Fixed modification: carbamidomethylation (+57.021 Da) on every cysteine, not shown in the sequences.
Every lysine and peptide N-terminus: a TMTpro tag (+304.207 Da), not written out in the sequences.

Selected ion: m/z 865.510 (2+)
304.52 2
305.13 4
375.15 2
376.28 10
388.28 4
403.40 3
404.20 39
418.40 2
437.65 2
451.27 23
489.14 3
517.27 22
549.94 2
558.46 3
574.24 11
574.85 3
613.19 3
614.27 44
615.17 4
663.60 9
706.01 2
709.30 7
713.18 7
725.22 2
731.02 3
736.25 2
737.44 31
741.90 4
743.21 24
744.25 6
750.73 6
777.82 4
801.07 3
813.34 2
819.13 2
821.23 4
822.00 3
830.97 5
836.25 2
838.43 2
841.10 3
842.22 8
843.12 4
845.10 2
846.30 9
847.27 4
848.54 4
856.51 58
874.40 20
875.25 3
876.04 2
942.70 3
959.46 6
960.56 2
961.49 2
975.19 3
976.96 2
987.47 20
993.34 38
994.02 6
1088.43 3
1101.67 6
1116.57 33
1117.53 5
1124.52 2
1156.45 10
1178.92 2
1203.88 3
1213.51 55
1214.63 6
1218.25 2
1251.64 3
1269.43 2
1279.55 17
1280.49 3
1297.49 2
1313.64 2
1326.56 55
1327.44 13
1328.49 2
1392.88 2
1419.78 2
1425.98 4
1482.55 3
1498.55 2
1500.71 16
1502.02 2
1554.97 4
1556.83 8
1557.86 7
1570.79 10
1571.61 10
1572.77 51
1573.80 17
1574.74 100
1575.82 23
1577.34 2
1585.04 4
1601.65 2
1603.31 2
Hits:
1. VIGYHLEYK (99%)
Calculated mass: 1729.0060 Da; Share of listed intensity explained: 52%; Bonds covered: 8 of 8; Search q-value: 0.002; Protein: Titin (TTN, Q8WZ42); Taxon: Homo sapiens; Observed mass: 1729.005 Da; Order not fixed by the main ion series: none
Peak labels: 376.28 (a1); 404.20 (b1); 451.27 (y1); 517.27 (b2); 574.24 (b3); 614.27 (y2); 615.17 (y2 13C); 663.60 (y8^2+); 709.30 (a4); 737.44 (b4); 743.21 (y3); 744.25 (y3 13C); 838.43 (y4-H2O); 846.30 (a5); 874.40 (b5); 875.25 (b5 13C); 959.46 (a6); 987.47 (b6); 993.34 (y5); 1116.57 (b7); 1117.53 (b7 13C); 1156.45 (y6); 1213.51 (y7); 1214.63 (y7 13C); 1251.64 (a8); 1279.55 (b8); 1280.49 (b8 13C); 1326.56 (y8); 1327.44 (y8 13C)

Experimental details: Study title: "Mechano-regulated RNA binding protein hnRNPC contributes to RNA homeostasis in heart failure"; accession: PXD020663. The origin of the sample is Homo sapiens. Digested with trypsin. Fragmentation was carried out by CID, with Orbitrap Fusion Lumos as the instrument. Low-resolution MS/MS; allow 0.5 m/z on fragment masses.